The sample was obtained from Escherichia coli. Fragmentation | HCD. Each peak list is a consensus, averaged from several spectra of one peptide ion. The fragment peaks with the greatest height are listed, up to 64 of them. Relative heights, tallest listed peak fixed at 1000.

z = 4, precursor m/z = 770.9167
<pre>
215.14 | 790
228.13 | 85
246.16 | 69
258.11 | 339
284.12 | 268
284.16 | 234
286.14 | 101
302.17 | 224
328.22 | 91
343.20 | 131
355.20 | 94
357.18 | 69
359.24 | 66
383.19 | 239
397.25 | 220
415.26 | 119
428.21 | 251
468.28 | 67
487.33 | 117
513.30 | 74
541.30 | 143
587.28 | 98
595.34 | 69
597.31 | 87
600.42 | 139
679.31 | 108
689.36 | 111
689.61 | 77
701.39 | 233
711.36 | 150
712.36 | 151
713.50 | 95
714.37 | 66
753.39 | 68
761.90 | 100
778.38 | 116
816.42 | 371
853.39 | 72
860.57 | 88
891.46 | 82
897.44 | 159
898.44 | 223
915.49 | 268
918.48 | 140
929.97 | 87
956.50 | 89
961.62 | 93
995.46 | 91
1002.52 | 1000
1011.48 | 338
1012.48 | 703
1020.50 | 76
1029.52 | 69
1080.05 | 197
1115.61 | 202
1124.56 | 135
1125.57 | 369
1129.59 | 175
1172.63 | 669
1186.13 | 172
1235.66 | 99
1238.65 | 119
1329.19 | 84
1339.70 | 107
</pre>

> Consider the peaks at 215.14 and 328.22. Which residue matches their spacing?
Delta = 113.08; match: leucine or isoleucine (L/I) (residue mass 113.08).

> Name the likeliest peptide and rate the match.
TLLPGEVLVTAQHLDDQC(cam)ETFLLALKR
Assignment confidence: 99%

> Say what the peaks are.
{"y4": 487.33, "y5": 600.42, "y6": 713.50, "y7": 860.57, "y8": 961.62, "y15²⁺": 929.97, "y17²⁺": 1029.52, "y18²⁺": 1080.05, "y19²⁺": 1129.59, "y19³⁺": 753.39, "y20²⁺": 1186.13, "y21²⁺": 1235.66, "y24³⁺": 918.48, "b2": 215.14, "b3": 328.22, "PGE internal": 284.12, "GEV internal": 286.14, "PGEV internal": 383.19, "PGEVLV internal": 595.34}

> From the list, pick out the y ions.
y4, y5, y6, y7, y8, y15, y17, y18, y19, y20, y21 and y24.

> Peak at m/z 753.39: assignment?
The signal at m/z 753.39 is annotated y19³⁺: the last 19 residues (VTAQHLDDQCETFLLALKR), charge 3+.